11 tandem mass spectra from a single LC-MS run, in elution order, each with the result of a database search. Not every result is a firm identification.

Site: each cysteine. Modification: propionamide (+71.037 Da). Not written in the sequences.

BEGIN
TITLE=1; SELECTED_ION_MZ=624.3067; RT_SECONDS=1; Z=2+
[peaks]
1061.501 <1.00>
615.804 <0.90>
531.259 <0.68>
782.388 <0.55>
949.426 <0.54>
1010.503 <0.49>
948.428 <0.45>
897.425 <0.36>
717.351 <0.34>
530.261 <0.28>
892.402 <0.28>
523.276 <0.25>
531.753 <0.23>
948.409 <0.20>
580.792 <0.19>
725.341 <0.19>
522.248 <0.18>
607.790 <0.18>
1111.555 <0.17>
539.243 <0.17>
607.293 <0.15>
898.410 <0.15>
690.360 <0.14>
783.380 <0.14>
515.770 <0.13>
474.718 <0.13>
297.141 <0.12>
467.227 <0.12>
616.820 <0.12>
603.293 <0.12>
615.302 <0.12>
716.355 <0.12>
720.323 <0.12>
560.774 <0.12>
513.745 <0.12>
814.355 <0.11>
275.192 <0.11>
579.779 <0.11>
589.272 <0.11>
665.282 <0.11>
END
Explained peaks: 523.28 = y5; 717.35 = y7; 948.43 = y9; 474.72 = y9^2; 1061.50 = y10; 580.79 = y11^2; 531.26 = b5; 725.34 = b7; 522.25 = y10-18^2; 615.30 = precursor-18^2; 615.80 = precursor-17^2; 949.43 = y9 M+1
Proposed peptides:
1) SVLGCGHTSSTK [70%]

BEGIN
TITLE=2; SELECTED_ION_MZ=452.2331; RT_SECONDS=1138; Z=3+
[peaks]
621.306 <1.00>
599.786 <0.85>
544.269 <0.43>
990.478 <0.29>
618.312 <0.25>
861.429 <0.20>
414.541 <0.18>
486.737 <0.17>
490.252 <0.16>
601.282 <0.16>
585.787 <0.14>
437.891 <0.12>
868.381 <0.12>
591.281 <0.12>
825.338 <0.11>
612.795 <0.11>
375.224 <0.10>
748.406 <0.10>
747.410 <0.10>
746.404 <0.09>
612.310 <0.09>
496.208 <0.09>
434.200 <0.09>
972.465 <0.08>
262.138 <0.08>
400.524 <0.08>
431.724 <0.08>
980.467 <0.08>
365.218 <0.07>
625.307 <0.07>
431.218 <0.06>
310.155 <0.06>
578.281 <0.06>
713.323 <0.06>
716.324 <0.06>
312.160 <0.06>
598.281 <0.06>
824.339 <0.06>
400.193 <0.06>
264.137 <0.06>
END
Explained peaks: -
Proposed peptides: no reliable match

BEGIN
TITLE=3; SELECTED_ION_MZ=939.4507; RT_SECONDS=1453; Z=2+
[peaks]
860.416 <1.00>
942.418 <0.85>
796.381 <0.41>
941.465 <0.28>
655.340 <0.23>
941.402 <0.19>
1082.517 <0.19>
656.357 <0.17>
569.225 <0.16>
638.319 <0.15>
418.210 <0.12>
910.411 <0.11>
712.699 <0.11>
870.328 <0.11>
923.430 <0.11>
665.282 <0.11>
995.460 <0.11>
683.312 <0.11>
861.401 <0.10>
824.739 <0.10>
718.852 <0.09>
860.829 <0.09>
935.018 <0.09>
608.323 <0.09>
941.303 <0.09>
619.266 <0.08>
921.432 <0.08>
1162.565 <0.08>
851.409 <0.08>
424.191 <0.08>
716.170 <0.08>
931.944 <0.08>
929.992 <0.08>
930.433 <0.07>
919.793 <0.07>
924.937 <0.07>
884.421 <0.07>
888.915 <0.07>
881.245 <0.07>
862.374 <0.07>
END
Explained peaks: 655.34 = y7; 995.46 = y11; 1082.52 = y12; 718.85 = y16^2; 860.42 = y19^2; 888.92 = y20^2; 683.31 = b8; 796.38 = b9; 638.32 = y7-17; 921.43 = y10-17; 851.41 = y19-18^2; 424.19 = b5-18; 665.28 = b8-18; 930.43 = precursor-18^2
Proposed peptides:
1) TGP(+15.99)P(+15.99)GPSGISGP(+15.99)P(+15.99)GPP(+15.99)GP(+15.99)AGK [15%]
2) TGP(+15.99)P(+15.99)GPSGISGP(+15.99)P(+15.99)GP(+15.99)P(+15.99)GPAGK [15%]
Same sequence; the site is what is uncertain.

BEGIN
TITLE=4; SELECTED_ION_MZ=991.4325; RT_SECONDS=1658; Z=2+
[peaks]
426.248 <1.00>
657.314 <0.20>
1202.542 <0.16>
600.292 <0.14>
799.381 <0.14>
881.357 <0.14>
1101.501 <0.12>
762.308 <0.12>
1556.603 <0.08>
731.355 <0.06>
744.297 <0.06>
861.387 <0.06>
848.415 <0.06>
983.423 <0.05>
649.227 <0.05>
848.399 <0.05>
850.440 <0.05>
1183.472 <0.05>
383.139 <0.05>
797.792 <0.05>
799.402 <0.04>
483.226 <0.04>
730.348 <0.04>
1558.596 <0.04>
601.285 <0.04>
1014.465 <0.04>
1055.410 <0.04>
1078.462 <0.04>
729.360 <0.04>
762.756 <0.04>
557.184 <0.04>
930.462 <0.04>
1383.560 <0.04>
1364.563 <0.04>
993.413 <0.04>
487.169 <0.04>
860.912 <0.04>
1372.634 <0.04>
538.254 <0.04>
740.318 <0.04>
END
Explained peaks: 426.25 = y4; 600.29 = y5; 657.31 = y6; 799.38 = y8; 1101.50 = y10; 1202.54 = y11; 1372.63 = y13; 730.35 = y14^2; 881.36 = b9; 1055.41 = b10; 1183.47 = b11; 1556.60 = b15; 649.23 = b7-18; 762.31 = b8-18; 1364.56 = b14-18
Proposed peptides:
1) SCSSSSGLTCQAAGCPPGR [99%]
Modifications: only the fixed ones; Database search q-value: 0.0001

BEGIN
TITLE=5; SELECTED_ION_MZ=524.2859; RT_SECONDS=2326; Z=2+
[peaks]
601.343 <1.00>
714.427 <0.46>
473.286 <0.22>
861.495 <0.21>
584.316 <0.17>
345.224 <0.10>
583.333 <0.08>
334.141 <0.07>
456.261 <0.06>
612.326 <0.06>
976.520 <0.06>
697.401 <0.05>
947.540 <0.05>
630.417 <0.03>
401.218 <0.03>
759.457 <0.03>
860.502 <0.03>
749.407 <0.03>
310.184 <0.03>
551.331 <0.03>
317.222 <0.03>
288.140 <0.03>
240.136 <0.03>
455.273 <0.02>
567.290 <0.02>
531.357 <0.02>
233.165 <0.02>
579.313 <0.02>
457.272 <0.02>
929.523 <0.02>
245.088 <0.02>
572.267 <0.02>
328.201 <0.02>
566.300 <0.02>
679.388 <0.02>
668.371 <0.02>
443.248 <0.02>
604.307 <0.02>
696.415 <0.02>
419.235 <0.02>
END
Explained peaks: 345.22 = y3; 473.29 = y4; 601.34 = y5; 714.43 = y6; 861.50 = y7; 976.52 = y8; 334.14 = b3; 328.20 = y3-17; 455.27 = y4-18; 456.26 = y4-17; 584.32 = y5-17; 697.40 = y6-17
Proposed peptides:
1) ADFIQQGIR [99%]
Modifications: none; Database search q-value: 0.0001

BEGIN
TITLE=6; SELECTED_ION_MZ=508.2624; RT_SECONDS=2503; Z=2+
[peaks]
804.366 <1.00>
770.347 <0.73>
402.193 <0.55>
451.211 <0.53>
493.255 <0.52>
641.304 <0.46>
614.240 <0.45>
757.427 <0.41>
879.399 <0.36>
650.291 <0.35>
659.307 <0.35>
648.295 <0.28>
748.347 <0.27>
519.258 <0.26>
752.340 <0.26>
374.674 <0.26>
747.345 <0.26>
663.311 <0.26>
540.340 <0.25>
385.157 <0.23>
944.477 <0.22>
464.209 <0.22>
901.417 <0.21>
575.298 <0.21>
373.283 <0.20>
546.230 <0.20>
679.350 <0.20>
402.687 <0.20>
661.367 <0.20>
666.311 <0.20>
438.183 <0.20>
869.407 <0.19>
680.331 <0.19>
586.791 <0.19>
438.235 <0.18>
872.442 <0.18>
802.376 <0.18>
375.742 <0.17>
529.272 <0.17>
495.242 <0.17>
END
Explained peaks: 464.21 = y4; 650.29 = y5; 747.35 = y6; 804.37 = y7; 402.69 = y7^2; 901.42 = y8; 451.21 = y8^2; 748.35 = y6 M+1
Proposed peptides:
1) LPGPWDSSR isolated at M+1 [99%]
Modifications: none; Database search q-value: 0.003

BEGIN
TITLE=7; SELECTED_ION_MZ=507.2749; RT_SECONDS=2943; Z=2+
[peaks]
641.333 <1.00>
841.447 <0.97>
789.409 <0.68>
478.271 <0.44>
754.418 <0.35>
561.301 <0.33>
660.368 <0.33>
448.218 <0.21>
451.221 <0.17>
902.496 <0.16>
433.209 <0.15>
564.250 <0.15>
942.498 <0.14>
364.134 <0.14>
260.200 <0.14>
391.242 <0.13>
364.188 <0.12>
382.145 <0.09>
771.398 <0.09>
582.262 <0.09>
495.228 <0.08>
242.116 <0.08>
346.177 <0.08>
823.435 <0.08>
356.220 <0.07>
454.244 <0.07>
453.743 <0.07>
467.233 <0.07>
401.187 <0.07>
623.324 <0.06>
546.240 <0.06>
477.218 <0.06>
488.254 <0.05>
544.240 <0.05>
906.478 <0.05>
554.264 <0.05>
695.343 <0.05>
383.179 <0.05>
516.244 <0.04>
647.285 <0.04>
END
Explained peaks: 260.20 = y2; 391.24 = y3; 478.27 = y4; 641.33 = y5; 754.42 = y6; 841.45 = y7; 942.50 = y8; 623.32 = y5-18; 823.44 = y7-18; 242.12 = b3-18; 346.18 = int SLY-18; 364.13 = int YSM-18; 364.19 = int SLY; 382.15 = int YSM; 451.22 = int SLYS; 495.23 = int LYSM
Proposed peptides:
1) ATSLYSMIK [99%]
Modifications: none; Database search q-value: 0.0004

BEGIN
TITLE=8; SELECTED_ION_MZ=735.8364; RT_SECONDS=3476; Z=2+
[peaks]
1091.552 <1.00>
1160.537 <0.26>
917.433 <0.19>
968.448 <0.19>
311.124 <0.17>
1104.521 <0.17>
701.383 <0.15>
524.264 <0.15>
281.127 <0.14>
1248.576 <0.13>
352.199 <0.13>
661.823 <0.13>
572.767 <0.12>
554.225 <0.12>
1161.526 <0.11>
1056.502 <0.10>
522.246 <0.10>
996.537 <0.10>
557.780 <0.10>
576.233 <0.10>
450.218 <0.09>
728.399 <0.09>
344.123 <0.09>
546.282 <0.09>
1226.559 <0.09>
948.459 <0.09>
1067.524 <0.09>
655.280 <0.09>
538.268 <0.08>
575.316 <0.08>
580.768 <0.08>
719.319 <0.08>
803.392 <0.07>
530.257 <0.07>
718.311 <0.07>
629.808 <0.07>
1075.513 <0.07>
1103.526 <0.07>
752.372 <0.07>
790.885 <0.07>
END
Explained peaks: 311.12 = y2; 554.23 = y4; 803.39 = b7; 917.43 = b8; 1103.53 = b9; 1160.54 = b10; 580.77 = b10^2; 450.22 = b8-18^2; 1075.51 = a9; 576.23 = int PFSED
Proposed peptides:
1) KPFSEDVNWGYE [70%]

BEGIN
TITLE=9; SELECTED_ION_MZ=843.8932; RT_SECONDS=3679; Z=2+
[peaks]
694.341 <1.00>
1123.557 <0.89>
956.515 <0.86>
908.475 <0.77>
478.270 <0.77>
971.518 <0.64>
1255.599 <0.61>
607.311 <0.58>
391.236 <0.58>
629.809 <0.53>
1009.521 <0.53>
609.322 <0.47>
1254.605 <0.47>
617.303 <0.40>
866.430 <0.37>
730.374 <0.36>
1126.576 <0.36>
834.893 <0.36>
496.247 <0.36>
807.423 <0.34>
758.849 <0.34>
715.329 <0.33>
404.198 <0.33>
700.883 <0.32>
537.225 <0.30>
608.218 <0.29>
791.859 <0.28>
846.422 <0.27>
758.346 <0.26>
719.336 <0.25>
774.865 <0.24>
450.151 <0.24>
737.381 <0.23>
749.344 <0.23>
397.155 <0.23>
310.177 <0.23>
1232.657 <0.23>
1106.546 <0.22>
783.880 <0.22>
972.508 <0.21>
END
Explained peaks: 391.24 = y3; 478.27 = y4; 607.31 = y5; 694.34 = y6; 807.42 = y7; 908.48 = y8; 1009.52 = y9; 1123.56 = y10; 1254.61 = y11; 758.35 = y13^2; 1106.55 = y10-17; 749.34 = y13-18^2; 834.89 = precursor-17^2; 758.85 = y13^2 M+1; 1255.60 = y11 M+1
Proposed peptides:
1) GISCMNTTLSESPFK isolated at M+1 [50%]
2) GISCMN(+0.98)TTLSESPFK [10%]
The 1 Da shift has two readings: isotope or deamidation.

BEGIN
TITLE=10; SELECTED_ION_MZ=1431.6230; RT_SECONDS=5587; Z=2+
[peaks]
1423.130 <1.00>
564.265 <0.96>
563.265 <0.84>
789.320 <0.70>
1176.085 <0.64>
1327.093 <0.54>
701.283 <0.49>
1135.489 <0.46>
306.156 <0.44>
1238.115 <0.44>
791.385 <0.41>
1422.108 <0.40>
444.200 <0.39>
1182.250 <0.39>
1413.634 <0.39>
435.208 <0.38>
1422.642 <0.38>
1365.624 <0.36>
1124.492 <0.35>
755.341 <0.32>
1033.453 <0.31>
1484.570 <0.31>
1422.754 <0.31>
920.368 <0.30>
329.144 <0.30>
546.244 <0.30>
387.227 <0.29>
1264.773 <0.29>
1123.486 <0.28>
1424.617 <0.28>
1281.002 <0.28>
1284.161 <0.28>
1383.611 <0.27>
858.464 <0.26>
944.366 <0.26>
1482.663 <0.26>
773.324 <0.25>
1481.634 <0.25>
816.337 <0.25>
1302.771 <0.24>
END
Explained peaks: 306.16 = y2; 435.21 = y3; 563.27 = y4; 1123.49 = y9; 1365.62 = y11; 329.14 = b3; 789.32 = b7; 920.37 = b8; 1033.45 = b9; 546.24 = y4-17; 1422.64 = precursor-18^2; 1423.13 = precursor-17^2; 1124.49 = y9 M+1
Proposed peptides:
1) EAQNTCAMLTTFN(+0.98)EIDMSNIQEMR [35%]

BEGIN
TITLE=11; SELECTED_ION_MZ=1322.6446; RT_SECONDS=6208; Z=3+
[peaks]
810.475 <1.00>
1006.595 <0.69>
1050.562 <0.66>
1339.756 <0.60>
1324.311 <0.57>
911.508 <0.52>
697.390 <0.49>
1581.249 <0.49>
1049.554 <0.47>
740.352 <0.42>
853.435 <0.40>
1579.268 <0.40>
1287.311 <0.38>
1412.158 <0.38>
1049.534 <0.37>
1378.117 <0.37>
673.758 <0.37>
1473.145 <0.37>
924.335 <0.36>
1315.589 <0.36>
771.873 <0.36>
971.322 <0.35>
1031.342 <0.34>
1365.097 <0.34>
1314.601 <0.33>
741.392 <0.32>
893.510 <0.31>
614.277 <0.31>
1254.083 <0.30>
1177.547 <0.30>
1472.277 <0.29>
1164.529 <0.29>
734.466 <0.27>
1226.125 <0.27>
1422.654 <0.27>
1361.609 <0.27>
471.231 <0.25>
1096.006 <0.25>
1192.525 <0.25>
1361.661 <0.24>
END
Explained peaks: 740.35 = y6; 853.44 = y7; 1049.55 = y9; 697.39 = b7; 810.48 = b8; 1339.76 = b13; 893.51 = b9-18; 1006.60 = b10-18
Proposed peptides:
1) EGGVQLLLTIVDTP(+15.99)GFGDAVDNSNCWQPVIDYIDSK [35%]

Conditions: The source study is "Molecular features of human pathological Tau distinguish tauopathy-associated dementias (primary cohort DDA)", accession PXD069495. The origin of the sample is Homo sapiens. Pathological Tau was isolated from post-mortem brains of people with different tauopathies (Alzheimer disease, familial AD, chronic traumatic encephalopathy, corticobasal degeneration, Pick's disease, progressive supranuclear palsy, dementia with Lewy bodies) and healthy controls to map disease-specific post-translational modifications. This subset holds data-dependent acquisition runs of sarkosyl-insoluble Tau fractions from Alzheimer disease and chronic traumatic encephalopathy cases. Digestion of the proteins employed trypsin. The instrument was timsTOF Pro.